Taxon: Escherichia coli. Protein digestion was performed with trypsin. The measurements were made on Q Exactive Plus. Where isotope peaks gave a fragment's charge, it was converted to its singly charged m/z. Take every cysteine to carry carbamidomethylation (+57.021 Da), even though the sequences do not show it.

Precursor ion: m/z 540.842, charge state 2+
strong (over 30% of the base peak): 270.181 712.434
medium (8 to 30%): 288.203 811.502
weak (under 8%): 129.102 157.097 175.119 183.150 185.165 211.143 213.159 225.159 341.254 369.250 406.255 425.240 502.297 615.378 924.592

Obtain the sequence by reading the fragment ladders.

The precursor appears at m/z 540.842 with charge 2+; its neutral mass is 1079.669 Da.

y series, C-terminal end first, starting from the mass of water plus a proton (19.018):
y1 175.119: +156.101 = R
y2 288.203: +113.084 = L/I
y4 502.297: +214.094 = maybe D + V; order not shown
y5 615.378: +113.081 = L/I
y6 712.434: +97.056 = P
y7 811.502: +99.068 = V
y8 924.592: +113.090 = L/I
Delta (MH+ - last y): 156.08 = maybe R, or G + V; order not shown

The b ions, taken from the N-terminus, build up from a proton (1.007):
b? 157.097: +156.090 = maybe R, or G + V; order not shown
b? 270.181: +113.084 = L/I
b? 369.250: +99.069 = V

Result: [156.090 Da]LVPL[214.094 Da]LR, incomplete where a mass is shown. L = Leu or Ile.

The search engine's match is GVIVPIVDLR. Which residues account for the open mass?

156.090 = GV (calculated 156.090)
214.094 = VD (calculated 214.095)
Whole peptide: calculated 1079.670 Da, measured 1079.669.

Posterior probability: 0.99
Labelled peaks:
175.119 y1
288.203 y2
502.297 y4
615.378 y5
712.434 y6
811.502 y7
406.255 y7^2+
924.592 y8
157.097 b2
270.181 b3
369.250 b4
129.102 a2
341.254 a4
183.150 int PI-CO
185.165 int VI-CO
211.143 int PI
213.159 int VI
425.240 int PIVD